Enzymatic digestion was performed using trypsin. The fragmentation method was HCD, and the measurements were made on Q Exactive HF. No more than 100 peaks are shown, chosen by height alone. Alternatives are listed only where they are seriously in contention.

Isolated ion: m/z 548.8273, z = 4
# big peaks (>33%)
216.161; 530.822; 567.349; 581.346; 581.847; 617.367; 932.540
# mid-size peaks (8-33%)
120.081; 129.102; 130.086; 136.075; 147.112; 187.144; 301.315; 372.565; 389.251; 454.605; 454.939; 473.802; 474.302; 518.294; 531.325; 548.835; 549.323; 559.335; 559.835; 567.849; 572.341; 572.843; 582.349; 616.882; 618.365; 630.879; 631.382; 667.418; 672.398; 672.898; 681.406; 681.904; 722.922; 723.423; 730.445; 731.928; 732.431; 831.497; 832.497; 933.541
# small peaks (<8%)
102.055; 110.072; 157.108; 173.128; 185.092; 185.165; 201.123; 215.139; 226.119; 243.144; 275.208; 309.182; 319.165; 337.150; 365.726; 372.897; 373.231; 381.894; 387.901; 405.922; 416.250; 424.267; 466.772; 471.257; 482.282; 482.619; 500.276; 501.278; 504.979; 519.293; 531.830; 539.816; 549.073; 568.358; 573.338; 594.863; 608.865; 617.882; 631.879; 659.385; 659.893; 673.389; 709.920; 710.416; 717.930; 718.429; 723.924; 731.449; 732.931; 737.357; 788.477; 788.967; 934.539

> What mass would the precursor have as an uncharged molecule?
Neutral mass = 4 × (m/z − 1.00728) = 2191.280 Da.

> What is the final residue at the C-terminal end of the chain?
K, that is, lysine.

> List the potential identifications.
  RPPVLRAGVNTVTTLVENKK: confident

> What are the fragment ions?
Imm-E 102.055 | y(1)-H2O 129.102 | y(1)-NH3 130.086 | y(1) 147.112 | internal-TV-CO 173.128 | internal-TL-CO 187.144 | internal-TV 201.123 | internal-TL 215.139 | internal-NK 243.144 | y(2) 275.208 | y(5)^2 309.182 | y(6)^2 365.726 | b(11)^3 387.901 | y(3) 389.251 | y(7)^2 416.250 | b(8)^2 424.267 | b(13)^3 454.605 | b(13)^3+i 454.939 | y(8)^2 466.772 | internal-VENK 471.257 | b(9)^2 473.802 | b(9)^2+i 474.302 | y(4) 518.294 | y(4)+i 519.293 | b(10)^2 530.822 | b(10)^2+i 531.325 | b(10)^2+2i 531.830 | b(11)-H2O^2 572.341 | b(11)-H2O^2+i 572.843 | b(11)^2 581.346 | b(11)^2+i 581.847 | b(11)^2+2i 582.349 | y(5) 617.367 | y(5)+i 618.365 | b(12)^2 630.879 | b(12)^2+i 631.382 | b(12)^2+2i 631.879 | b(13)-H2O^2 672.398 | b(13)-H2O^2+i 672.898 | y(12)^2 673.389 | b(13)^2 681.406 | b(13)^2+i 681.904 | b(14)-H2O^2 722.922 | b(14)-NH3^2 723.423 | b(14)-NH3^2+i 723.924 | y(6) 730.445 | y(6)+i 731.449 | b(14)^2 731.928 | b(14)^2+i 732.431 | b(14)^2+2i 732.931 | b(15)^2 788.477 | y(7) 831.497 | y(7)+i 832.497 | y(8) 932.540 | y(8)+i 933.541 | y(8)+2i 934.539

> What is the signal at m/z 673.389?
m/z 673.389 is due to y(12)^2, that is, the last 12 residues (VNTVTTLVENKK), charge 2+.

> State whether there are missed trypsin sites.
2 left uncut: after R6 and K19.